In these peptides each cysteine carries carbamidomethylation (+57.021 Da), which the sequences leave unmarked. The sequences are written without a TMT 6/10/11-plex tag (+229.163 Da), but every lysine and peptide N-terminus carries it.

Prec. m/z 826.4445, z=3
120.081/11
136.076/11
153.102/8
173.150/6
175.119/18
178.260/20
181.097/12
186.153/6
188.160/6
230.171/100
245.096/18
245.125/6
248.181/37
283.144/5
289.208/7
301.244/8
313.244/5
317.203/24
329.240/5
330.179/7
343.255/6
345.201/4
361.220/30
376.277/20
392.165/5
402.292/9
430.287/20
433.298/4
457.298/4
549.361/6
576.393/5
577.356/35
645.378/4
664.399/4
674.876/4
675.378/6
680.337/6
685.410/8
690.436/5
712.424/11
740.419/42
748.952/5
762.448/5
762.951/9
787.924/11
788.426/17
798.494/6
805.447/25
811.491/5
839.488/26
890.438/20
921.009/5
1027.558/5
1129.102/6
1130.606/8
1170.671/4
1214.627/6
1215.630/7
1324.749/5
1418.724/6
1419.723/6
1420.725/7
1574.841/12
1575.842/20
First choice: SIFYVPETKPSM(ox)FDVSR
Probability correct: 99%
Alternatives: none close
Modifications: oxidation on M12; Elemental formula: C108[13C]8H179N23[15N]2O32S; Calculated mass: 2476.3078 Da; Error: +1.6 ppm; Cleavages seen: 8 of 16; Measured neutral mass: 2476.312 Da
Peak identities: 120.081 = imm(F), 136.076 = imm(Y), 175.119 = y1+, 230.171 = intact tag, 245.125 = y2-NH3+, 289.208 = a1+, 317.203 = b1+, 361.220 = y3+, 402.292 = a2+, 430.287 = b2+, 549.361 = a3+, 577.356 = b3+, 685.410 = internal PETK, 712.424 = a4+, 740.419 = b4+, 762.448 = b9++, 762.951 = b9++ isotope, 811.491 = a5+, 839.488 = b5+, 890.438 = y8-CH4SO+, 1574.841 = y12-CH4SO+, 1575.842 = y12-CH4SO+ isotope

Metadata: Sample: Cricetulus griseus. The study compares the proteomes of antibody-producing Chinese hamster lung (CHL-YN) cells, antibody-producing CHO-K1 cells and Chinese hamster lung tissue. The aim is to find which features of the fast-growing CHL-YN host come from the tissue and which are unique to the cell line. Biological triplicates of each group were TMT10plex-labelled, pooled and fractionated into 24 fractions, so each run holds all groups. Sample conditions: tmt channels: CHO-K1-IgG cells, CHL-YN-IgG cells, lung tissue (triplicates); fraction: 24. Enzyme used for proteolysis: trypsin. Fragment spectra were generated by HCD and measured on Orbitrap Fusion Lumos.